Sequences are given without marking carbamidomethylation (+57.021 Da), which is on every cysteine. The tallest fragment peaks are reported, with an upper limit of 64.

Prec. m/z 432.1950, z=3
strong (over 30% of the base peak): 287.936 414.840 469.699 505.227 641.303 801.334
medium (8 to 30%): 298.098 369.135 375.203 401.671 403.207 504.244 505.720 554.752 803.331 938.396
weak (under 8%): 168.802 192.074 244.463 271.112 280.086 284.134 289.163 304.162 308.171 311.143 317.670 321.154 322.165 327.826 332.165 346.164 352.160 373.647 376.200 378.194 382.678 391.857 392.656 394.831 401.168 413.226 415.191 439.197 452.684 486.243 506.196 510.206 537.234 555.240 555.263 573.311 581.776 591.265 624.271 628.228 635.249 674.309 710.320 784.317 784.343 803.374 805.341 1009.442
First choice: DAVAHCHEAER (0.99)
Modifications: only the fixed ones
Calculated mass: 1293.5520 Da
Explained intensity: 52%
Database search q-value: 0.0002
Precursor neutral mass: 1293.563 Da
Stretches of unproven order: D1-A2, E10-R11
Peak identities:
  304.162 y2
  375.203 y3
  504.244 y4
  641.303 y5
  321.154 y5 2+
  801.334 y6
  401.168 y6 2+
  938.396 y7
  469.699 y7 2+
  1009.442 y8
  505.227 y8 2+
  554.752 y9 2+
  624.271 y5-NH3
  784.317 y6-NH3
  392.656 y6-NH3 2+
  298.098 int HC
  308.171 int VAH
  369.135 int AHC
  506.196 int AHCH

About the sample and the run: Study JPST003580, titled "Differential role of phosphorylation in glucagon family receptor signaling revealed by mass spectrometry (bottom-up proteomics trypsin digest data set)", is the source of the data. Sample: Homo sapiens. Sample details: strain: FreeStyle 293-F; material: cells; treatment: biotinylated GCGR antagonist; dose: 1 µM; time: 10 min. The sample was digested using trypsin.